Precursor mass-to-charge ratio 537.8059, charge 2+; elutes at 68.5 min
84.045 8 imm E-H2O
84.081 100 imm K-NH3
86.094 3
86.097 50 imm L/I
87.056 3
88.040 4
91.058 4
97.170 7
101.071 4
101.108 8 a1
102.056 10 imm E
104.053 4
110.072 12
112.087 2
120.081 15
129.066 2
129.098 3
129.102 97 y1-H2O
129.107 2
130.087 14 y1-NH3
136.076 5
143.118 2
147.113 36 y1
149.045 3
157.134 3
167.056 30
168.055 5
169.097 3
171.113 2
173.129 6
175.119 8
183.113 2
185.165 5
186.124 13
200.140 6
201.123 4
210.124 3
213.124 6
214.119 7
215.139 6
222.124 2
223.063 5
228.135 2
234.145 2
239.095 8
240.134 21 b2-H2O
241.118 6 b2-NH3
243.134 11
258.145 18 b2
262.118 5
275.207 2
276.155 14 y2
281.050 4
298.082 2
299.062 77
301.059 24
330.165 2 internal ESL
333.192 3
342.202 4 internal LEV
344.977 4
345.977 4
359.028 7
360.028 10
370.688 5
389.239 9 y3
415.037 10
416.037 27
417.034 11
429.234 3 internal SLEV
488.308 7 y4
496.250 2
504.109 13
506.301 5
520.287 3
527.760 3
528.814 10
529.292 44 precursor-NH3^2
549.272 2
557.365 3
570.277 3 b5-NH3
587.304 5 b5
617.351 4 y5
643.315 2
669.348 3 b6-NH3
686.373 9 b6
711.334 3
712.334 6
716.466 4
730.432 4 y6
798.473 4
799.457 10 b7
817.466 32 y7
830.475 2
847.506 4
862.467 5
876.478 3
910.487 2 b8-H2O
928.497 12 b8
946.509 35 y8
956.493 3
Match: KESLEVLEK [99%]
Modified residues: none
Bonds covered: 8 of 8
Measured neutral mass: 1073.597 Da
Residues the ladder does not order: none

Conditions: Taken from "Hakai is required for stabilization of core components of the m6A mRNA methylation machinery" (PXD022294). The specimen is from Drosophila melanogaster. Sample conditions: strain: S2R+; material: cells; genotype: control knockdown (lacZ dsRNA). Digest: trypsin. Recorded with HCD fragmentation (instrument: Q Exactive Plus).